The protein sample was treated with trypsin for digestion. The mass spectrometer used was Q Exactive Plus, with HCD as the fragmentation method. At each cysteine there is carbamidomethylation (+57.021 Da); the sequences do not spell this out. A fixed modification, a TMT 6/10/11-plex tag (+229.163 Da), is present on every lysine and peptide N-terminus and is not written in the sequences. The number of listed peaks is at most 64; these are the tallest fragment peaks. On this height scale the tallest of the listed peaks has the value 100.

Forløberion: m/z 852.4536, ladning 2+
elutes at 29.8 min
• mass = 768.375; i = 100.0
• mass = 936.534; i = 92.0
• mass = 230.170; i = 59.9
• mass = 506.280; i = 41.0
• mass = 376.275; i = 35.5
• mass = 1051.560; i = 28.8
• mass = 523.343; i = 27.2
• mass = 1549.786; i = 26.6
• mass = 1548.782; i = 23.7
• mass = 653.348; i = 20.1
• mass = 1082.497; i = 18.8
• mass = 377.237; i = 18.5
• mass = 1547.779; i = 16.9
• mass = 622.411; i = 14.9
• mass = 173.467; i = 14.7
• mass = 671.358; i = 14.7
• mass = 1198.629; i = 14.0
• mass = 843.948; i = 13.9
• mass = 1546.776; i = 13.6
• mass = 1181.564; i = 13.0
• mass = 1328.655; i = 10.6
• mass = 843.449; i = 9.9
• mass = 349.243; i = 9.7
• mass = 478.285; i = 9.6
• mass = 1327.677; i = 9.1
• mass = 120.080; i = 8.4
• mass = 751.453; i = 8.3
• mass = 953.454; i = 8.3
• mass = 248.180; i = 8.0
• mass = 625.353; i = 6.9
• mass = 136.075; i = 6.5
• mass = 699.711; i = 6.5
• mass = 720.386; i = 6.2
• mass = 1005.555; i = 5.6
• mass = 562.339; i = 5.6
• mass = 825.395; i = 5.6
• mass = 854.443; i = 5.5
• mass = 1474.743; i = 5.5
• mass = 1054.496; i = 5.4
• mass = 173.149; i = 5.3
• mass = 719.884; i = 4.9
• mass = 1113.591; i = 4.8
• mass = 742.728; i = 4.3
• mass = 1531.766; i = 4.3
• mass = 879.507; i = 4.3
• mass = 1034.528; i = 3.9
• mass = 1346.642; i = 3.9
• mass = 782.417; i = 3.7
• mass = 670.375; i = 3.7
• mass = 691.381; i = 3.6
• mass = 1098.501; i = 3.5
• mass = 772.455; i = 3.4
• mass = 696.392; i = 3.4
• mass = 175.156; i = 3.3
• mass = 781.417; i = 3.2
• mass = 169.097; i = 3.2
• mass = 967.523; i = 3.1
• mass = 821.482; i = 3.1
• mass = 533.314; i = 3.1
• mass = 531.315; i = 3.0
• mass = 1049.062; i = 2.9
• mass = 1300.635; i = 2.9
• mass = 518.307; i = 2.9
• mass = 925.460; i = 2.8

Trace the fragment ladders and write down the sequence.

Converting the precursor at m/z 852.4536 (2+) to neutral mass gives 1702.893 Da.

y series, read from the C-terminus, beginning at water plus a proton (19.018):
y1 376.275: +357.257 = K(+229.16)
y2 523.343: +147.068 = F
y3 622.411: +99.068 = V
y4 751.453: +129.042 = E
y5 879.507: +128.054 = Q
y6 936.534: +57.027 = G
y7 1051.560: +115.026 = a gap consistent with D
y8 1198.629: +147.069 = F
y9 1327.677: +129.048 = E
Step from the last y ion to MH+: 376.22 = F with the terminal +229.16

b ions read from the N-terminal end; the starting point is a proton (1.007):
b1 377.237: +376.230 = F with the terminal +229.16
b2 506.280: +129.043 = E
b3 653.348: +147.068 = F
b4 768.375: +115.027 = a gap consistent with D
b5 825.395: +57.020 = G
b6 953.454: +128.059 = Q
b7 1082.497: +129.043 = E
b8 1181.564: +99.067 = V
Final b -> MH+ less water: 504.33 = a gap that may be F + K(+229.16) (this step gives no order)

That gives FEF{115.027}GQEVFK; these steps do not settle the rest.

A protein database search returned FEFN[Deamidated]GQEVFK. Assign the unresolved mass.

N[Deamidated] accounts for the 115.027 gap (calc. 115.027).
Whole peptide: calculated 1702.897 Da, measured 1702.893.

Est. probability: 99%
Assigned peaks: 768.375 = b4; 936.534 = y6; 230.170 = whole tag; 506.280 = b2; 376.275 = y1; 1051.560 = y7; 523.343 = y2; 653.348 = b3; 1082.497 = b7; 377.237 = b1; 622.411 = y3; 1198.629 = y8; 843.948 = parent-NH3²⁺; 1181.564 = b8; 843.449 = parent-H2O²⁺; 349.243 = a1; 478.285 = a2; 1327.677 = y9; 120.080 = imm(F); 751.453 = y4; 953.454 = b6; 625.353 = a3; 825.395 = b5; 1054.496 = a7; 879.507 = y5; 1034.528 = y7-NH3; 925.460 = a6